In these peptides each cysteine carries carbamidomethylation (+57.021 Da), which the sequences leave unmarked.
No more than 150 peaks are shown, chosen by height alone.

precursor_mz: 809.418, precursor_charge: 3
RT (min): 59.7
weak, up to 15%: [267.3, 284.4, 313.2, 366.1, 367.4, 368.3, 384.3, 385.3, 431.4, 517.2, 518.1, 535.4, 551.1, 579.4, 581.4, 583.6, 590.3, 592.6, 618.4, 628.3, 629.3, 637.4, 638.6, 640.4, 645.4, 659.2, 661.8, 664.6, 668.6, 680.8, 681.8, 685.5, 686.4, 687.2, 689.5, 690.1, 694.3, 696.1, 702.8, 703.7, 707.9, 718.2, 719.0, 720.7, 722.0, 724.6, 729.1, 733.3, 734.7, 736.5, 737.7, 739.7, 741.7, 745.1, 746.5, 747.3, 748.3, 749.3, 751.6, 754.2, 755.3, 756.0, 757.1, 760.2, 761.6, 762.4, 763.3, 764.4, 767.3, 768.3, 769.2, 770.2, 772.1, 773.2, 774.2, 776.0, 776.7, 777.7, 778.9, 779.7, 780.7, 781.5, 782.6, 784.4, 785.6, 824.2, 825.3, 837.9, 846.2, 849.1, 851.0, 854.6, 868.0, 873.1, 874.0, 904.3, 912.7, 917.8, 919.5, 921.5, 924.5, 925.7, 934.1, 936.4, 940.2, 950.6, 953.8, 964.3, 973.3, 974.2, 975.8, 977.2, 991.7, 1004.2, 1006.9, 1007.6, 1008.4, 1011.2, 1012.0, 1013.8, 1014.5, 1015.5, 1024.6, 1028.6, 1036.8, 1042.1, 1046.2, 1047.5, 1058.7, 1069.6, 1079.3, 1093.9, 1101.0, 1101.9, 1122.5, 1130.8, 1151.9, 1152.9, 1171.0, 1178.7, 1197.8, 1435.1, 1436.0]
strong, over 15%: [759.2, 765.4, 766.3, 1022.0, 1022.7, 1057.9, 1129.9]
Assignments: 628.3 -> y11^2+, 1022.0 -> y18^2+, 1057.9 -> y19^2+, 1129.9 -> y21^2+, 313.2 -> b4, 759.2 -> y13-NH3^2+
Peptide: APGSAPVTVIYDNTNRPSNIPSR
Reliability: highly likely, 90%
Elemental formula: C104H168N32O35
Theoretical neutral mass: 2425.2350 Da
Matched intensity: 11%
Bond coverage: 4 of 22
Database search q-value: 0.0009
Protein: Ig-like domain-containing protein (A0A8V0ZZJ1)
Species: Gallus gallus
Observed mass: 2425.232 Da
Order not fixed by the main ion series: A1-P2, G3-S4, P6-D12, N13-R23

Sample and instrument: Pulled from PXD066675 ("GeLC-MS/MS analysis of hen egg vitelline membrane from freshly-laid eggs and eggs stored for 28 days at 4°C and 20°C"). The origin of the sample is Gallus gallus. Experimental condition: strain: Lohmann Tradition laying hens; material: egg vitelline membrane; time: 28 days storage; treatment: storage at 4 °C. enzyme=trypsin. The spectra were recorded on LTQ Orbitrap Velos. Fragment m/z values are accurate only to about 0.5.